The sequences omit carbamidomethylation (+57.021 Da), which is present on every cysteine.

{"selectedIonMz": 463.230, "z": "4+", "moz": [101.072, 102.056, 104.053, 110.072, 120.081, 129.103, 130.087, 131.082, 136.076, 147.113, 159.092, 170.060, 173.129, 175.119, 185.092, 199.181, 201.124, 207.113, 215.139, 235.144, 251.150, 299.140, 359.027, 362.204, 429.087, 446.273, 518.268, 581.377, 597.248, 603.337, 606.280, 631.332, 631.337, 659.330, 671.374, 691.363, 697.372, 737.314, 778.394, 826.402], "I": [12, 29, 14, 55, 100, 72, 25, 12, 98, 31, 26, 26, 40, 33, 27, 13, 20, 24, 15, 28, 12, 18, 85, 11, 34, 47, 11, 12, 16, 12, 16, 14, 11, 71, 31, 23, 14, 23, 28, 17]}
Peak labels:
- 147.11: y1 +K
- 518.27: y4 +SFH
- 129.10: y1-18
- 130.09: y1-17
- 101.07: imm. Q
- 102.06: imm. E
- 104.05: imm. M
- 110.07: imm. H
- 120.08: imm. F
Candidates, best first:
1) VM[Oxidation]LHAHAAQEEVSFHK (60%)

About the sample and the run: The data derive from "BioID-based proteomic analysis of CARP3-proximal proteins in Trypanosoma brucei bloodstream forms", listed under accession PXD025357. The biological source of the sample is Trypanosoma brucei. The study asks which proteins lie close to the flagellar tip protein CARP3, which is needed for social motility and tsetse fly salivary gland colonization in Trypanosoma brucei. Experimental condition: material: cells; time: bloodstream form. Peptides were generated by digestion with trypsin. Tandem mass spectra were obtained on Q Exactive. Processing: isotope clusters collapsed and converted to charge 1; other peaks left as measured.